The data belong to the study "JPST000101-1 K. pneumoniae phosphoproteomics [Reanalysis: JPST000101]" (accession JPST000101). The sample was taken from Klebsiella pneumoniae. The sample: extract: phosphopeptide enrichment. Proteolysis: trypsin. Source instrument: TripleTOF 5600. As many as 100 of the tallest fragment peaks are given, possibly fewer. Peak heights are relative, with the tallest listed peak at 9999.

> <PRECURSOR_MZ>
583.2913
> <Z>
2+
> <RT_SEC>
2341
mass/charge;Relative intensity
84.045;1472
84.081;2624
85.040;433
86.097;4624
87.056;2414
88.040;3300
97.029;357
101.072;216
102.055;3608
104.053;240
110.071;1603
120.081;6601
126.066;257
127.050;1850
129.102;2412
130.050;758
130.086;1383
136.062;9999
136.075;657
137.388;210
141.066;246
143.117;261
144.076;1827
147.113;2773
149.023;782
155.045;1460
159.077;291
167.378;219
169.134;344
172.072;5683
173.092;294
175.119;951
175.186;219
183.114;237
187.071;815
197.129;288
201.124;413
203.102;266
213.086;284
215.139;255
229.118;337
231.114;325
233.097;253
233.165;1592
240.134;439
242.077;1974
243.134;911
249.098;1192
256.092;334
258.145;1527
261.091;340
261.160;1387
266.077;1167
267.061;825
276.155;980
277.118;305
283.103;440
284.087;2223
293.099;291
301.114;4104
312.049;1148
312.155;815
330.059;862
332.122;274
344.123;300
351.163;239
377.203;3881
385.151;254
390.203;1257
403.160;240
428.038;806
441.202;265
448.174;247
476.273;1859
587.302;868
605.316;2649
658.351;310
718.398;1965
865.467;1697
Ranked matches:
1) NGEFIEVTEK: near certain
Mods: none | Precursor mass error: +1.5 ppm | Share of listed intensity explained: 64% | Backbone bonds with an ion: 8 of 9 | Taxon: Klebsiella pneumoniae | Observed mass: 1164.568 Da
Ions assigned:
147.113: y1
276.155: y2
377.203: y3
476.273: y4
605.316: y5
718.398: y6
865.467: y7
172.072: b2
301.114: b3
129.102: y1-18
130.086: y1-17
258.145: y2-18
587.302: y5-18
155.045: b2-17
283.103: b3-18
284.087: b3-17
87.056: a1
144.076: a2
159.077: internal-GE-28
183.114: internal-VT-18
187.071: internal-GE
201.124: internal-VT
215.139: internal-IE-28
229.118: internal-EV
233.165: internal-FI-28
243.134: internal-IE
261.160: internal-FI
277.118: internal-EF
390.203: internal-EFI
84.045: imm E-18
84.081: imm K-17
86.097: imm L/I
102.055: imm E
120.081: imm F